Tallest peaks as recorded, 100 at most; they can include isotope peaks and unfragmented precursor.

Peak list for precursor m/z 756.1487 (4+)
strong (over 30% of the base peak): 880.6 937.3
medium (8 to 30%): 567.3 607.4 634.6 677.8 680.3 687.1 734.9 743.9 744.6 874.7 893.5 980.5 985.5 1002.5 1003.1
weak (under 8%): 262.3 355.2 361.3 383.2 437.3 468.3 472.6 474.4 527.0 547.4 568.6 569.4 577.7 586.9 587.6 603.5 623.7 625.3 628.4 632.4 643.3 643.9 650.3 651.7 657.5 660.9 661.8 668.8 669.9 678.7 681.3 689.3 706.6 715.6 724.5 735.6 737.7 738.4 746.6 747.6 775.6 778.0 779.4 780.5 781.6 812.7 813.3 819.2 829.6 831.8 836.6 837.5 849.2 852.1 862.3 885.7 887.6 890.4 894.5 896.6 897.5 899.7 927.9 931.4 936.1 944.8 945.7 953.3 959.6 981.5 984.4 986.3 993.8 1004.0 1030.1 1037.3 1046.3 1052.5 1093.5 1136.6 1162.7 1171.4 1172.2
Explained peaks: 880.6 y7+ or y23+++ | 937.3 y8+ | 985.5 b18++ | 893.5 b9+ | 567.3 y4+ | 680.3 y5+ | 383.2 b4+ | 894.5 b9+ isotope | 681.3 y5+ isotope | 1052.5 y9+
ID: VIGIPGDKIEYIDDKLTVN(+0.98)GEAIEYQK, probability 0.95
Formula: C136H217N31O46
Precursor error: +2.1 ppm
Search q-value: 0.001

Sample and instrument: Species listed for the study: Bathymodiolus thermophilus and Bathymodiolus azoricus. Sample conditions: material: gill tissue. enzyme=trypsin. MS2 resolution: low (0.5 m/z tolerance).